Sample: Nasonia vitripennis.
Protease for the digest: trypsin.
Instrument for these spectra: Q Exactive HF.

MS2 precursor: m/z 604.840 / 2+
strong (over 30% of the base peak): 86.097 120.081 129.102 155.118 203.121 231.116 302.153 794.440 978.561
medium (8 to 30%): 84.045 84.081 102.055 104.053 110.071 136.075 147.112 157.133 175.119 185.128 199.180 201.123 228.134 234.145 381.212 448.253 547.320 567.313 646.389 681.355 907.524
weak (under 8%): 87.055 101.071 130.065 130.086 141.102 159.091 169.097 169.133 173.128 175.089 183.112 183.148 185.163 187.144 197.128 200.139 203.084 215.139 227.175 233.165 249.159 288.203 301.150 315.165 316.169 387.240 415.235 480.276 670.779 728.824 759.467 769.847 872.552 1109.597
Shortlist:
1) VMALINSVFSK (confidence 0.99)
Mods: none
Molecular formula: C55H93N13O15S
Theoretical neutral mass: 1207.6635 Da
Cleavages seen: 10 of 10
Organism: Nasonia vitripennis
Measured neutral mass: 1207.665 Da
Stretches of unproven order: none
Peaks accounted for: 147.112: y1; 234.145: y2; 381.212: y3; 480.276: y4; 567.313: y5; 681.355: y6; 794.440: y7; 907.524: y8; 978.561: y9; 1109.597: y10; 231.116: b2; 302.153: b3; 415.235: b4; 129.102: y1-18; 130.086: y1-17; 203.121: a2; 387.240: a4; 157.133: int. AL-28; 175.089: int. MA-28; 185.128: int. AL; 199.180: int. LI-28; 200.139: int. IN-28; 203.084: int. MA; 227.175: int. LI; 228.134: int. IN; 301.150: int. NSV; 315.165: int. INS; 316.169: int. MAL; 84.081: imm K-17; 86.097: imm L/I; 87.055: imm N; 104.053: imm M; 120.081: imm F